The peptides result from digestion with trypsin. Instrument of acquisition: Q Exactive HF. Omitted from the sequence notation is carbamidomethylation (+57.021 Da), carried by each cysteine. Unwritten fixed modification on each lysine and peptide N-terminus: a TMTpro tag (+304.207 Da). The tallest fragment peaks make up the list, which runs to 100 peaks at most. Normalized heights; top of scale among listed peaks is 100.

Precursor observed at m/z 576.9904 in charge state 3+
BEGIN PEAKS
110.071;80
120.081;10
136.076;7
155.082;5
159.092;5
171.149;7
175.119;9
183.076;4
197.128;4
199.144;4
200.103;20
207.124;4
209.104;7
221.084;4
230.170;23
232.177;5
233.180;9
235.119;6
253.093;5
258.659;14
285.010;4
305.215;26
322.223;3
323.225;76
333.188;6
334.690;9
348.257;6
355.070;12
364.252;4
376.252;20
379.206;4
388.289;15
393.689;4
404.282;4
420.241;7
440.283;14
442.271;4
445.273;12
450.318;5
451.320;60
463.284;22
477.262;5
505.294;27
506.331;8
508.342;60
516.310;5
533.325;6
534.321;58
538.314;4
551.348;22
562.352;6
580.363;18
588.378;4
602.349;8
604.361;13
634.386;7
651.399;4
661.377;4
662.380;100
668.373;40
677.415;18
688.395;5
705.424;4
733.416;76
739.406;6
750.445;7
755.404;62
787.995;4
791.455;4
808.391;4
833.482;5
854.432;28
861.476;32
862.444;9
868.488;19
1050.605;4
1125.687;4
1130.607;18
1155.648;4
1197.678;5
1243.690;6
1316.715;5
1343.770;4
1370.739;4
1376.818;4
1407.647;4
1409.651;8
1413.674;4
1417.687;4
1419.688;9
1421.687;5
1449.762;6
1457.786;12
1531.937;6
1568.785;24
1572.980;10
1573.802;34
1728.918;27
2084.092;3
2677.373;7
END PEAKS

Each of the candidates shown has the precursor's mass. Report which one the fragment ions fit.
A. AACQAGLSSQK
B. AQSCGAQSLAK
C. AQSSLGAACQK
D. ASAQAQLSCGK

Select D (ASAQAQLSCGK). In terms of matched b and y ions, the counts are 2 for A, 3 for B, 4 for C and 12 for D.

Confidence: very strong, 99%
Fragment ions: 451.320 = y1, 508.342 = y2, 668.373 = y3, 334.690 = y3++, 755.404 = y4, 868.488 = y5, 376.252 = b1, 463.284 = b2, 534.321 = b3, 662.380 = b4, 733.416 = b5, 861.476 = b6, 445.273 = b2-H2O, 516.310 = b3-H2O, 348.257 = a1, 506.331 = a3, 634.386 = a4, 705.424 = a5, 833.482 = a6, 200.103 = internal-AQ, 305.215 = whole tag